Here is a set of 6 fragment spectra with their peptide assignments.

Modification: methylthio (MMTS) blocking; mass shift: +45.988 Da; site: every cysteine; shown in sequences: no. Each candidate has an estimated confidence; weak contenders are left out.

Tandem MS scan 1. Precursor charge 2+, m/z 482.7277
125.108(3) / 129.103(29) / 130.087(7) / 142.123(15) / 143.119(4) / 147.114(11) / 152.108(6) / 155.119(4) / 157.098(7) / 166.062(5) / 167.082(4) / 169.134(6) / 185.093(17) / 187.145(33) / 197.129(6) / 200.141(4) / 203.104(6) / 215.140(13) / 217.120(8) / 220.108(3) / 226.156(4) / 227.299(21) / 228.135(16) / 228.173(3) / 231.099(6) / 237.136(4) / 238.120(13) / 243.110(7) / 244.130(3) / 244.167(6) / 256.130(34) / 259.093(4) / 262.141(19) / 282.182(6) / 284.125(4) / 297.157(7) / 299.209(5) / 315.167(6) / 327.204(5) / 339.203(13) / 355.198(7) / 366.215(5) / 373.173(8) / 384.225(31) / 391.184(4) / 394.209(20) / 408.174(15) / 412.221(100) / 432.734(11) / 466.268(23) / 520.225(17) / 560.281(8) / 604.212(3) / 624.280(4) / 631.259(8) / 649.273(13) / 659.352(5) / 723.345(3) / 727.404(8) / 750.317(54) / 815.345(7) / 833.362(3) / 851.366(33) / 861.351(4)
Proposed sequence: LTTEEEDK (confidence 0.99)
Mass error: +1.2 ppm
Matched intensity: 34%
Peak assignments:
129.10,y1-H2O
130.09,y1-NH3
147.11,y1
187.15,a2
197.13,b2-H2O
215.14,b2
244.13,y2-H2O
262.14,y2
373.17,y3-H2O
391.18,y3
520.23,y4
631.26,y5-H2O
649.27,y5
750.32,y6
833.36,y7-H2O
851.37,y7

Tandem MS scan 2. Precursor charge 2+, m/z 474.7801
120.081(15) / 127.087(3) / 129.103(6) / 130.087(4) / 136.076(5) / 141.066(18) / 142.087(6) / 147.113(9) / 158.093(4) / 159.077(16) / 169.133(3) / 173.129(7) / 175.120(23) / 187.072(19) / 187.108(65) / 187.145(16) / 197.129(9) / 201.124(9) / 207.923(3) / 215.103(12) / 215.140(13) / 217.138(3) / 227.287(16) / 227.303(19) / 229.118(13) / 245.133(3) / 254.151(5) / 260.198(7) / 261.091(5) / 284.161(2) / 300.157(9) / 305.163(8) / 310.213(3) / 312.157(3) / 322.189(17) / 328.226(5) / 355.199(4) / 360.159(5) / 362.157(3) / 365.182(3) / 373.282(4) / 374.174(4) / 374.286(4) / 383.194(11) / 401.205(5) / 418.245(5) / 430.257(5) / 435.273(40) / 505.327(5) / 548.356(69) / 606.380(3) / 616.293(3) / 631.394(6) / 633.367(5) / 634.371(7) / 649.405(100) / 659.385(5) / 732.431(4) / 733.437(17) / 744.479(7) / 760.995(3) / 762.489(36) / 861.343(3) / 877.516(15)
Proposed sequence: ADLTLLFR (confidence 0.99)
Mass error: +1.7 ppm
Matched intensity: 63%
Peak assignments:
120.08,imm F
158.09,y1-NH3
159.08,a2
175.12,y1
187.07,b2
187.15,internal-LT-CO
197.13,internal-LT-H2O
201.12,internal-DL-CO
215.14,internal-LT
229.12,internal-DL
300.16,b3
305.16,y2-NH3
310.21,internal-LTL-H2O
322.19,y2
328.23,internal-LTL
383.19,b4-H2O
401.21,b4
418.25,y3-NH3
430.26,y7-H2O^2
435.27,y3
548.36,y4
631.39,y5-H2O
649.41,y5
744.48,y6-H2O
762.49,y6
877.52,y7

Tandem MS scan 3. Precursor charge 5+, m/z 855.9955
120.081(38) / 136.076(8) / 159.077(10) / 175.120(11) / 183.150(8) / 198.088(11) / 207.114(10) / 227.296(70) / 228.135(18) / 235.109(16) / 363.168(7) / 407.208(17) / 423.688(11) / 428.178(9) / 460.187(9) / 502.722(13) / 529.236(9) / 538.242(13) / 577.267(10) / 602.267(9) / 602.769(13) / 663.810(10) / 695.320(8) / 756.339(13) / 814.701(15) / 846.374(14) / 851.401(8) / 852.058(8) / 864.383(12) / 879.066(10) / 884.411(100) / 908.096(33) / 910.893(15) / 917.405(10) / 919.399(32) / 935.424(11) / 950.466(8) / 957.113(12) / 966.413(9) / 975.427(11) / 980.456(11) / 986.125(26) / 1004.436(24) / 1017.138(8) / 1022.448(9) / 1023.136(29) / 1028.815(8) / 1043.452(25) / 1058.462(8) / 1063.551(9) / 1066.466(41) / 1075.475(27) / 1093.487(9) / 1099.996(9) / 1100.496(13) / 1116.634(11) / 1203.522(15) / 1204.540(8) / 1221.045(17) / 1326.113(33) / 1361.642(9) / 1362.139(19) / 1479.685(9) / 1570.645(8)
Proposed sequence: TGTSMVDTAASAVQSFAPINQIHQHLCAFHFYAYDMTR (confidence 0.99)
Mass error: -0.5 ppm
Matched intensity: 71%
Protein match: Oil body-associated protein 1A (OBAP1A, Q9ZVY7)
Residues: 22-59
Species: Arabidopsis thaliana
Peak assignments:
120.08,imm F
136.08,imm Y
159.08,b2
175.12,y1
207.11,internal-SF-CO
228.14,internal-VQ
235.11,internal-SF
363.17,internal-QSF
407.21,y3
460.19,b5-H2O
577.27,b6
602.27,y9^2
602.77,y9^2 isotope
756.34,y6
846.37,b9-H2O
852.06,y20^3
864.38,b9
884.41,y21^3
908.10,y22^3
910.89,y14^2
917.41,b10-H2O
919.40,y7
935.42,b10
957.11,y23^3
966.41,y15-NH3^2
986.13,y24^3
1004.44,b11-H2O
1022.45,b11
1028.82,y25^3
1043.45,y16^2
1066.47,y8
1075.48,b12-H2O
1093.49,b12
1100.00,y17^2
1100.50,y17^2 isotope
1203.52,y9
1221.05,y19^2
1326.11,y21^2
1361.64,y22^2
1362.14,y22^2 isotope
1570.65,y12

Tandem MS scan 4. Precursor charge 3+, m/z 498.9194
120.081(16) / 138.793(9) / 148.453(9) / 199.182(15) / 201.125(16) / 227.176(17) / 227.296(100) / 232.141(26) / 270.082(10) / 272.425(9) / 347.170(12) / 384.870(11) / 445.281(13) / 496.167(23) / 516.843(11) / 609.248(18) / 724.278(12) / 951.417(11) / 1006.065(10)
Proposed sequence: IIAFVGGLDLCDGR (confidence 0.99)
Mass error: -0.5 ppm
Matched intensity: 47%
Peak assignments:
120.08,imm F
199.18,a2
227.18,b2
232.14,y2
347.17,y3
445.28,b4
496.17,y4
609.25,y5
724.28,y6
951.42,y9

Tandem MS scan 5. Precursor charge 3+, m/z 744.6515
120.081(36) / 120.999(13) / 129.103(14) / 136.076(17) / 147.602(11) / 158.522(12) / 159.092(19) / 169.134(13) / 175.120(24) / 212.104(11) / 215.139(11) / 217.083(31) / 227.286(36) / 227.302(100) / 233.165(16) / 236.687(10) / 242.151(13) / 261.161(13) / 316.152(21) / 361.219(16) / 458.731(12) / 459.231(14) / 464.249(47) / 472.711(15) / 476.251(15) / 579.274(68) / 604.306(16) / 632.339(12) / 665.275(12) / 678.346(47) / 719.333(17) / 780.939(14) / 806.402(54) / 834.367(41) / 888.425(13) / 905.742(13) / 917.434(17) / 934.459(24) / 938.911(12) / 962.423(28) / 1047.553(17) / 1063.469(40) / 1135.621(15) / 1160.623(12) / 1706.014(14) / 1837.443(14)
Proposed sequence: TDVMSMFEDLTQDDQDSVR (confidence 0.99)
Mass error: -1.4 ppm
Matched intensity: 30%
Peak assignments:
120.08,imm F
175.12,y1
217.08,b2
316.15,b3
361.22,y3
472.71,y8-H2O^2
476.25,y4
604.31,y5
665.28,b6
719.33,y6
834.37,y7
962.42,y8
1063.47,y9

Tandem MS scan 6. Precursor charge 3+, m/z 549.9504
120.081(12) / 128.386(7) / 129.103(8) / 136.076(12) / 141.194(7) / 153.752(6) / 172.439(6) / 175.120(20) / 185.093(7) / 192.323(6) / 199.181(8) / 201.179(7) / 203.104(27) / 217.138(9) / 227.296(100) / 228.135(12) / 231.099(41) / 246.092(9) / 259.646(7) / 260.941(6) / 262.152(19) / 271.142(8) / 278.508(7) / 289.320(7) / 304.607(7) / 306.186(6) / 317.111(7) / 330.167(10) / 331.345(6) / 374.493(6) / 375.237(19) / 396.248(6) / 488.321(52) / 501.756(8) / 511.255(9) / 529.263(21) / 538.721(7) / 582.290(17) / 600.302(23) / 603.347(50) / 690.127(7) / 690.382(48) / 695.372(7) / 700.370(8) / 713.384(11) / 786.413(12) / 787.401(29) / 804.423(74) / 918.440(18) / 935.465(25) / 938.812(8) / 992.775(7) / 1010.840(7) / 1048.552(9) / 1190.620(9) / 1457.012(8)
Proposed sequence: TEVQAALMNSDLLSR (confidence 0.99)
Mass error: -0.2 ppm
Matched intensity: 66%
Peak assignments:
175.12,y1
203.10,a2
228.14,internal-VQ
231.10,b2
246.09,internal-MN
262.15,y2
271.14,internal-QAA
317.11,internal-NSD
330.17,b3
375.24,y3
488.32,y4
511.26,b5-H2O
529.26,b5
582.29,b6-H2O
600.30,b6
603.35,y5
690.38,y6
695.37,b7-H2O
700.37,y13-H2O^2
713.38,b7
786.41,y7-H2O
787.40,y7-NH3
804.42,y7
918.44,y8-NH3
935.47,y8
1048.55,y9
1190.62,y11

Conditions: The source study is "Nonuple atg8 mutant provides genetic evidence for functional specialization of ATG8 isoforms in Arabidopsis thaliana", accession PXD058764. Organism(s): Arabidopsis thaliana. Sample conditions: strain: Col-0; material: seedlings, 7-day-old; extract: streptavidin pull-down of biotinylated proteins, on-bead trypsin digest. The proteins were cleaved with trypsin. Instrument used: Orbitrap Exploris 480. Fragmentation used: HCD.